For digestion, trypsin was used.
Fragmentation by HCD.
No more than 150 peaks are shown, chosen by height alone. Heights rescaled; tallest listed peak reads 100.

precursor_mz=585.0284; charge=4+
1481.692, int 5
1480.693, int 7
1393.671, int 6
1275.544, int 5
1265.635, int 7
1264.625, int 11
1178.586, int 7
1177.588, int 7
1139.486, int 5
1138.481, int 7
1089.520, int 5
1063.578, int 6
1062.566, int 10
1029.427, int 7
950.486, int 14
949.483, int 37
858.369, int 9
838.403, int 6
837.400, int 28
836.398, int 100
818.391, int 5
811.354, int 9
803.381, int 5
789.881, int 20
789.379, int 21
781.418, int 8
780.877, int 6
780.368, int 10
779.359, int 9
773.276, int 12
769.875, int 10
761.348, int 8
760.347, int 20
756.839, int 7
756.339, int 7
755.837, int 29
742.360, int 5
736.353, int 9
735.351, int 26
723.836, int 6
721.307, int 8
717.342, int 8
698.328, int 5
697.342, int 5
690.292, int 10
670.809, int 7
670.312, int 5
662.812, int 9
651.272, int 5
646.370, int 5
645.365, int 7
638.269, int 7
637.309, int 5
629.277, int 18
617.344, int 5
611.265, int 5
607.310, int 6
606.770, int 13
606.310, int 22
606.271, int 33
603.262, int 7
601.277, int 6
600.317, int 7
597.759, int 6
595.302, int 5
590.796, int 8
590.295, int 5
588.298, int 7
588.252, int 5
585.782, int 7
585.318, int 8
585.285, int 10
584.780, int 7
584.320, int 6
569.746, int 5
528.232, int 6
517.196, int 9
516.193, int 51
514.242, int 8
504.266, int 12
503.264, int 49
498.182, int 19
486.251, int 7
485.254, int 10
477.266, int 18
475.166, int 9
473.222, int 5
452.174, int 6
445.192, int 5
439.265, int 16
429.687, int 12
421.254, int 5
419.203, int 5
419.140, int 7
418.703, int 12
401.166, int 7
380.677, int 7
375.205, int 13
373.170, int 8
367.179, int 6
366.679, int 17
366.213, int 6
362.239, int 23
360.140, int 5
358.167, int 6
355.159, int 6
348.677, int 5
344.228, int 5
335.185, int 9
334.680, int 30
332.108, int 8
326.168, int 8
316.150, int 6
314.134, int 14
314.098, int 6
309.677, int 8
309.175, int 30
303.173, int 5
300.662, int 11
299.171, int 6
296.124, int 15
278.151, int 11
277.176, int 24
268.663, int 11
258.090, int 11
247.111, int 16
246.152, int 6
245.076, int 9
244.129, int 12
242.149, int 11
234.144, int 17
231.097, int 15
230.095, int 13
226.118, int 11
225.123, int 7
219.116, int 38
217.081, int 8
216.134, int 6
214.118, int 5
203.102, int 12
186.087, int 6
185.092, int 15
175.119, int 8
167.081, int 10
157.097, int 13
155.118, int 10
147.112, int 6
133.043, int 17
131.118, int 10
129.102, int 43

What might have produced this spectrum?
M[Oxidation]VKQPC[Carbamidomethyl]PSESDIITEEDKSK
ID confidence: 0.99

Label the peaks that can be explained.
129.102 y1-H2O+
133.043 immonium C(cam)
147.112 y1+
157.097 internal PS-CO
167.081 internal PS-H2O
185.092 internal PS
203.102 internal TE-CO
216.134 y2-H2O+
217.081 internal SE
219.116 a2+
226.118 internal QP
230.095 internal PC[Carbamidomethyl]-CO
231.097 internal TE
234.144 y2+
244.129 internal DK
245.076 internal ED
247.111 b2+
258.090 internal PC[Carbamidomethyl]
296.124 internal PSE-H2O
300.662 b5++
314.098 internal ESD-H2O
314.134 internal PSE
316.150 internal SDI
332.108 internal ESD
344.228 y3-H2O+
355.159 internal EDK-H2O
360.140 internal TEE
362.239 y3+
373.170 internal EDK
375.205 b3+
380.677 b6++
401.166 internal PSES
418.703 y7++
419.140 internal SESD
419.203 y7++ isotope
439.265 b4-CH4SO+
445.192 internal ESDI
473.222 internal ITEE
475.166 internal TEED
477.266 y4+
485.254 b4-H2O+
503.264 b4+
504.266 b4+ isotope
514.242 internal KQPC[Carbamidomethyl]
516.193 internal PSESD
517.196 internal PSESD isotope
528.232 b9-H2O++
588.298 y5-H2O+
600.317 b5+
606.310 y5+
607.310 y5+ isotope
629.277 internal PSESDI
638.269 b11++
697.342 y12++
717.342 y6-H2O+
735.351 y6+
736.353 y6+ isotope
760.347 b6+
761.348 b6+ isotope
780.368 y14-H2O++
789.379 y14++
789.881 y14++ isotope
818.391 y7-H2O+
836.398 y7+
837.400 y7+ isotope
838.403 y7+ 2nd isotope
949.483 y8+
950.486 y8+ isotope
1062.566 y9+
1063.578 y9+ isotope
1177.588 y10+
1178.586 y10+ isotope
1264.625 y11+
1265.635 y11+ isotope
1393.671 y12+
1480.693 y13+
1481.692 y13+ isotope

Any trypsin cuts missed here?
2: after K3 and K18.